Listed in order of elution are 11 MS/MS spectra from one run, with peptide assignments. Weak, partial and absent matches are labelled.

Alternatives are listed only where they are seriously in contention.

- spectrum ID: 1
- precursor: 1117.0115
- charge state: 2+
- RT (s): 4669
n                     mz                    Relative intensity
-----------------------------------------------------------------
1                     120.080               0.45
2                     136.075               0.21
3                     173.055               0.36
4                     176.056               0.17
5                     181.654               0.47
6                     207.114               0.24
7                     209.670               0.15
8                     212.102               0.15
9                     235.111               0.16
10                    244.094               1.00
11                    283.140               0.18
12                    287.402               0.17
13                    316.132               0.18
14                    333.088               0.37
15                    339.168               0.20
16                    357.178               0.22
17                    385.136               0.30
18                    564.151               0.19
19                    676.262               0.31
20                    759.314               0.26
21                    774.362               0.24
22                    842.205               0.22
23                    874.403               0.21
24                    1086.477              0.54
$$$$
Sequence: DGALVNLM[Oxidation]NTTPDGDYQTYK with an M+1 precursor
P(correct): 90%
Other candidates: none found
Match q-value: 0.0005
Protein match: Pyruvate dehydrogenase E1 component (aceE, P9WIS9)
Labelled peaks: y7 = 874.403, y9 = 1086.477, b2 = 173.055, b3 = 244.094, b4 = 357.178, b4-H2O = 339.168, internal PDGD = 385.136, internal PDGDYQ = 676.262, Imm-Y = 136.075

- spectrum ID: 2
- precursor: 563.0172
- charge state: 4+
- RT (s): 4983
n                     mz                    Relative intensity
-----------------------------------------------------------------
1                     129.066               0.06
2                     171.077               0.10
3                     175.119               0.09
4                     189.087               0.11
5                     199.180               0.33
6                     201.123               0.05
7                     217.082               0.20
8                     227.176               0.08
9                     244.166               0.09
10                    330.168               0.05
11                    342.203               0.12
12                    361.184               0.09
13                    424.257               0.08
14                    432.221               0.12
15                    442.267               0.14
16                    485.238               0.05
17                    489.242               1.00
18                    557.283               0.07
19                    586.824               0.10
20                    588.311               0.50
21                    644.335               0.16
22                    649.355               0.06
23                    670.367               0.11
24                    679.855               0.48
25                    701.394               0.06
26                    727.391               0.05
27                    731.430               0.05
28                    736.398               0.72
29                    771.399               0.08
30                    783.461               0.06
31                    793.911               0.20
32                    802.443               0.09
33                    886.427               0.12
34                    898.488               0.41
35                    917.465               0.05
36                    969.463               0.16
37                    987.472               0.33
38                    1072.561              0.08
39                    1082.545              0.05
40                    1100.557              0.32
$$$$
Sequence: no confident match

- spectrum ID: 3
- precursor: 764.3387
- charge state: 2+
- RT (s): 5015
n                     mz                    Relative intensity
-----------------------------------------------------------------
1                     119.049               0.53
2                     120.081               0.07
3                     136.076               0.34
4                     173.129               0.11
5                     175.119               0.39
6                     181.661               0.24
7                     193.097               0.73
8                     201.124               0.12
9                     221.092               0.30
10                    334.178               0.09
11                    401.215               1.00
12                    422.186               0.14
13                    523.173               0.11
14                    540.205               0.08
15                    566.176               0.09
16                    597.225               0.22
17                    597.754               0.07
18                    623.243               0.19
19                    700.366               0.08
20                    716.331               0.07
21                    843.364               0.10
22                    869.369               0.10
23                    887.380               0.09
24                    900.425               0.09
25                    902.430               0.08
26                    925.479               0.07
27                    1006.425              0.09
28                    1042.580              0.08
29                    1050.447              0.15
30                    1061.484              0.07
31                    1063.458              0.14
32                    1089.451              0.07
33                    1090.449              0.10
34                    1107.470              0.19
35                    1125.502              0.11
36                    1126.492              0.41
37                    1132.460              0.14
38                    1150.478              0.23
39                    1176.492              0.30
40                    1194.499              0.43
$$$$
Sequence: GYISGYFVTDPER with an aluminium ion in place of three protons (+23.958 Da); the site is not settled
P(correct): 90%
Other candidates: none found
Protein match: Chaperonin GroEL 2 (groEL2, P9WPE7)
Labelled peaks: y1 = 175.119, y3 = 401.215, y4 = 540.205, y7 = 887.380, y8 = 1050.447, y9 = 1107.470, y10 = 1194.499, y10^2 = 597.754, b2 = 221.092, b3 = 334.178, y4-NH3 = 523.173, y5-H2O = 623.243, y7-H2O = 869.369, y9-H2O = 1089.451, y9-NH3 = 1090.449, y10-H2O = 1176.492, a2 = 193.097, internal IS-CO = 173.129, internal IS = 201.124, Imm-F = 120.081, Imm-Y = 136.076

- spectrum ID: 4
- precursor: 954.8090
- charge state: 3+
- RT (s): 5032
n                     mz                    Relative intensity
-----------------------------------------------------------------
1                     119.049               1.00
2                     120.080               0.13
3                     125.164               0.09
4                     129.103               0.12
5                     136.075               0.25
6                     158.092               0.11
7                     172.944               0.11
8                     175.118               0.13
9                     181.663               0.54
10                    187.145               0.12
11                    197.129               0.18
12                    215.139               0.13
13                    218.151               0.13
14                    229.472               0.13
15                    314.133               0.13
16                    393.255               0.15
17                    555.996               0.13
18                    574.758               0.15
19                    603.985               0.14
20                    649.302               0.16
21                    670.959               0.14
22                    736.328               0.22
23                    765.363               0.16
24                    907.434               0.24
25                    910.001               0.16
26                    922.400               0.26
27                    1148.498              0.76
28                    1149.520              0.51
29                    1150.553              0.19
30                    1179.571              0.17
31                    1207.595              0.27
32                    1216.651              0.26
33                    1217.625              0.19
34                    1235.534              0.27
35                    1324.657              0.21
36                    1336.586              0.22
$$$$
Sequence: ITYADTQARPVPVITSPEWSGSESGGR with an M+1 precursor
P(correct): 85%
Other candidates: something unlisted [15%]
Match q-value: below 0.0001
Protein match: Nitrate reductase alpha subunit (narG, P9WJQ3)
Labelled peaks: y1 = 175.118, y7 = 649.302, y8 = 736.328, y9 = 922.400, y11 = 1148.498, y11^2 = 574.758, y12 = 1235.534, y13 = 1336.586, b2 = 215.139, b11 = 1216.651, y1-NH3 = 158.092, b2-H2O = 197.129, a2 = 187.145, internal PVPV = 393.255, Imm-Y = 136.075

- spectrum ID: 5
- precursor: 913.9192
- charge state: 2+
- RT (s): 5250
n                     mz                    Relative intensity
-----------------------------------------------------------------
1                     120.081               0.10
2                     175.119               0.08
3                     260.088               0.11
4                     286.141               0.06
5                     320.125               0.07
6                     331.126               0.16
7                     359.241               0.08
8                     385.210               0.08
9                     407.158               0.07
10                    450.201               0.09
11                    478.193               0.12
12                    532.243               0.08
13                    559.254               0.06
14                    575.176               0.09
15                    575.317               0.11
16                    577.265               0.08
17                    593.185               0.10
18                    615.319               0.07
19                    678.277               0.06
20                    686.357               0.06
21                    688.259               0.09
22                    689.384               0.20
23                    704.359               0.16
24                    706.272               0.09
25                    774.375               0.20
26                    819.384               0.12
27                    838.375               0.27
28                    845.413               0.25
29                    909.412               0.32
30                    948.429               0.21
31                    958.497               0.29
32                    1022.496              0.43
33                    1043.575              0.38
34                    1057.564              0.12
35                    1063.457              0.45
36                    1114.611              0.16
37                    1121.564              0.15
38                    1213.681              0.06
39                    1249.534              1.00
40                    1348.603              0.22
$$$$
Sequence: SGW[Dioxidation]DDLVLAGGVESM[Oxidation]SR
P(correct): 35%
Other candidates: something unlisted [65%]
Labelled peaks: y1 = 175.119, y8 = 838.375, y9 = 909.412, y10 = 1022.496, y11 = 1121.564, b5 = 593.185, b6 = 706.272, y8-CH4SO = 774.375, y9-CH4SO = 845.413, y10-CH4SO = 958.497, y11-CH4SO = 1057.564, b5-H2O = 575.176, b6-H2O = 688.259, a6 = 678.277, internal GVE = 286.141

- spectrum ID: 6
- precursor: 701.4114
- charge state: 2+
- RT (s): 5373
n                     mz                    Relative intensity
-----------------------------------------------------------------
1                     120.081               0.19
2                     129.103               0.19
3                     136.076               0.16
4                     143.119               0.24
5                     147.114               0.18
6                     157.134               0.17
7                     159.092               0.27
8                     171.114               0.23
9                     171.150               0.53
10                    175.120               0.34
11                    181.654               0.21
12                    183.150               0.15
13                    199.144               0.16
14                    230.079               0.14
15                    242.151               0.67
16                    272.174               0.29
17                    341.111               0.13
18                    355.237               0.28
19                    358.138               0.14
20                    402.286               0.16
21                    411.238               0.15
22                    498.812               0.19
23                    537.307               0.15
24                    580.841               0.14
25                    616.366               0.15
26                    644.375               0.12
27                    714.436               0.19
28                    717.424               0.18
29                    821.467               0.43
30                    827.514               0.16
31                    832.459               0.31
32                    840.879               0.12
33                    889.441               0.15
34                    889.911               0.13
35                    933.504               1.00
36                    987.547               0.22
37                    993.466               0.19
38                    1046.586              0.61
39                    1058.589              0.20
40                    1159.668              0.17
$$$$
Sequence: GLALLTDTVDKVR with an M+1 precursor
P(correct): 99%
Other candidates: none found
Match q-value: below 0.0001
Protein match: Uncharacterized protein Rv1708 (Rv1708, P9WLT1)
Labelled peaks: y1 = 175.120, y3 = 402.286, y6 = 717.424, y7 = 832.459, y8 = 933.504, y9 = 1046.586, y10 = 1159.668, b2 = 171.114, b3 = 242.151, b4 = 355.237, a2 = 143.119

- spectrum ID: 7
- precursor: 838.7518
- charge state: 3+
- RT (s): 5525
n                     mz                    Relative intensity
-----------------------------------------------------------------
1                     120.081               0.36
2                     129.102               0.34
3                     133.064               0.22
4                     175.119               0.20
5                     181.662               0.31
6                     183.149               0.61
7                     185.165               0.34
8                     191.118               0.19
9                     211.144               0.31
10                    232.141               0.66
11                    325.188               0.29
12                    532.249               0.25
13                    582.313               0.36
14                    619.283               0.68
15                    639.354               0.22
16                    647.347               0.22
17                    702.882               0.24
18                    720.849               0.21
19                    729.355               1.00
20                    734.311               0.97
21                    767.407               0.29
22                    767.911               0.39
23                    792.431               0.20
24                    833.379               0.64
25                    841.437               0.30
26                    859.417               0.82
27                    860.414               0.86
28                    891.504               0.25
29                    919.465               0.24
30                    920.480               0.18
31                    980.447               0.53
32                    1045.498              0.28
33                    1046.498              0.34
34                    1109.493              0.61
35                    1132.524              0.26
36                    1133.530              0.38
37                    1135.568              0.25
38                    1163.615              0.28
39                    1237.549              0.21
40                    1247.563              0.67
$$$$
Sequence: DKGVALAHVSGQIQEFVDSGAGN[Deamidated]GR with an M+1 precursor
P(correct): 80%
Other candidates: something unlisted [20%]
Labelled peaks: y1 = 175.119, y2 = 232.141, y6 = 532.249, y7 = 619.283, y8 = 734.311, y9 = 833.379, y10 = 980.447, y11 = 1109.493, y12 = 1237.549, y23^2 = 1135.568, b8 = 792.431, b9 = 891.504, b12 = 1163.615, b12^2 = 582.313, b14^2 = 702.882, b15^2 = 767.407, Imm-F = 120.081, b15^2 13C = 767.911

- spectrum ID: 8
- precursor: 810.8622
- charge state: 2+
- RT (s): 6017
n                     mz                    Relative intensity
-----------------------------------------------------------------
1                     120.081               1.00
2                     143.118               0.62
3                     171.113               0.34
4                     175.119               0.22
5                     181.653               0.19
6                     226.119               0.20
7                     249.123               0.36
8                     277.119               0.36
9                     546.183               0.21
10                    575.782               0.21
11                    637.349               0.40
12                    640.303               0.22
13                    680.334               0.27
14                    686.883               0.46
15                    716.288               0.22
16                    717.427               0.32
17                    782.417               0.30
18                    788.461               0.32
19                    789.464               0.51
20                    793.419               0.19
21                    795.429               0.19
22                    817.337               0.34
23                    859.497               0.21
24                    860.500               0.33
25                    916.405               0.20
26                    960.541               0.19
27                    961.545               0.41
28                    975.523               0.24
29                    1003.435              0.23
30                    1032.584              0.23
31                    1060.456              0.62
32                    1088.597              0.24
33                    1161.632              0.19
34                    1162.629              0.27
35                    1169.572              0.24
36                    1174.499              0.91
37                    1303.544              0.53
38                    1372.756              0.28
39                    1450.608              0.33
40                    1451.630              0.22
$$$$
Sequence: AVFENGSVTGLFDGDA with a sodium ion in place of a proton (+21.982 Da); the site is not settled
P(correct): 90%
Other candidates: none found
Protein match: Ribose-phosphate pyrophosphokinase (prs, P9WKE3)
Labelled peaks: y5 = 546.183, y7 = 716.288, y8 = 817.337, y9 = 916.405, y10 = 1003.435, y11 = 1060.456, y12 = 1174.499, y13 = 1303.544, y14 = 1450.608, b2 = 171.113, a2 = 143.118, internal FE-CO = 249.123, internal FE = 277.119, Imm-F = 120.081

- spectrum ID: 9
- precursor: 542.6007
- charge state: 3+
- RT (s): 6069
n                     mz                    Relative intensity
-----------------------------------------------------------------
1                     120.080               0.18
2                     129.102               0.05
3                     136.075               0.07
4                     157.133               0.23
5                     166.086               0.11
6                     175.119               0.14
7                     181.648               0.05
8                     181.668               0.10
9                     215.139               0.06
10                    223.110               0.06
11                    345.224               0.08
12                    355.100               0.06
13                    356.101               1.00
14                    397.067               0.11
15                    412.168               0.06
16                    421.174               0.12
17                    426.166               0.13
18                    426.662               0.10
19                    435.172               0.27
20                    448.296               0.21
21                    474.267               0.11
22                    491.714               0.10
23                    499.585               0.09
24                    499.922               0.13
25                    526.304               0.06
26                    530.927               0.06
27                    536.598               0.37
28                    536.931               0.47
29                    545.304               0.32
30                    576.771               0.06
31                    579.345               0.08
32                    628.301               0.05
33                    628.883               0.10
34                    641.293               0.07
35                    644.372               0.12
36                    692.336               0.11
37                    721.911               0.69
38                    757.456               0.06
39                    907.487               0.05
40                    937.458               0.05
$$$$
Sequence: ELQAPYELVAEVAR plus a calcium ion in place of two protons (+37.947 Da), site not determined
P(correct): 90%
Other candidates: none found
Protein match: Pyridoxal 5'-phosphate synthase subunit PdxS (pdxS, P9WII9)
Labelled peaks: y1 = 175.119, y3 = 345.224, y4 = 474.267, y5 = 545.304, y6 = 644.372, y7 = 757.456, y11^2 = 628.301, y12^2 = 692.336, y13^3 = 499.585, a2 = 215.139, precursor-H2O^3 = 536.598, Imm-Y = 136.075, y13^3 13C = 499.922, precursor-H2O^3 13C = 536.931

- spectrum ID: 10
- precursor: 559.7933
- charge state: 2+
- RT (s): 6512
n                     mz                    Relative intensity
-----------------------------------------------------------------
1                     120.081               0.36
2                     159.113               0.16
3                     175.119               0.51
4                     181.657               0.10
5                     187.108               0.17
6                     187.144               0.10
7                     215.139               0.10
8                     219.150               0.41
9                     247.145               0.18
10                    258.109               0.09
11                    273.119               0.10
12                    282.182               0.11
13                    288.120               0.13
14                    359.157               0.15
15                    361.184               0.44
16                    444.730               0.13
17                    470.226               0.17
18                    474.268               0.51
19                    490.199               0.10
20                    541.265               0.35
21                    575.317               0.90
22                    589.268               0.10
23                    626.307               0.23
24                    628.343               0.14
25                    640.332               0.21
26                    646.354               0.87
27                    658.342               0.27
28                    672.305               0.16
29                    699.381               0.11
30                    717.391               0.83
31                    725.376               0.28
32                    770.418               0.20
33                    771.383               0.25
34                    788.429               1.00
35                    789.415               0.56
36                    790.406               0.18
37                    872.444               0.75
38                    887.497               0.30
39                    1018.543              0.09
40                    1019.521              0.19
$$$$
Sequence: VFFVNW[Trp->Kynurenin]FR
P(correct): 85%
Other candidates: something unlisted [15%]
Precursor mass error: +1.0 ppm
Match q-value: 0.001
Protein match: Phosphoenolpyruvate carboxykinase [GTP] (pckG, P9WIH3)
Labelled peaks: y1 = 175.119, y4 = 626.307, y5 = 725.376, y6 = 872.444, y7 = 1019.521, b2 = 247.145, a2 = 219.150, Imm-F = 120.081

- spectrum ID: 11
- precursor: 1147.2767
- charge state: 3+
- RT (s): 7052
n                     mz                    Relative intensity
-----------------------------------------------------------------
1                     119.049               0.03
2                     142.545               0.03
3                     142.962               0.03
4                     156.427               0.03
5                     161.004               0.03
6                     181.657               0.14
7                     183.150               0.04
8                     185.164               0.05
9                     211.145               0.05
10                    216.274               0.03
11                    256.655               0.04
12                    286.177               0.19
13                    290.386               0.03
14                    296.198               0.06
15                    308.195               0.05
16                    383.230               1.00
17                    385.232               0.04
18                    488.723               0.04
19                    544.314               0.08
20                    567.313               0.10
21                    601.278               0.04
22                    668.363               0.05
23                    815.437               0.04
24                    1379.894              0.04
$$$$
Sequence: LVADDSVLPLRPANFVSGLESM[Oxidation]PVVFTPSPPLG with an M+2 precursor
P(correct): 60%
Other candidates: something unlisted [40%]
Labelled peaks: y3 = 286.177, y4 = 383.230, y6 = 567.313, y7 = 668.363, y8 = 815.437, b6 = 601.278, a2 = 185.164, internal LP-CO = 183.150, internal LP = 211.145, internal PVV = 296.198, internal PVVFT = 544.314

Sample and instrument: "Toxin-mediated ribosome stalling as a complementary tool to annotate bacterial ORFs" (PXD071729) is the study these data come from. This one is from Mycobacterium tuberculosis H37Rv. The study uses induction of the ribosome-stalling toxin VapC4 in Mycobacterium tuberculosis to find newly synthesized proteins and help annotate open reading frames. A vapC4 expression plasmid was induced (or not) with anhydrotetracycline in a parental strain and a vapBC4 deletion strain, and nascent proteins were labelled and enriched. enzyme=trypsin. Data were collected on Orbitrap Eclipse.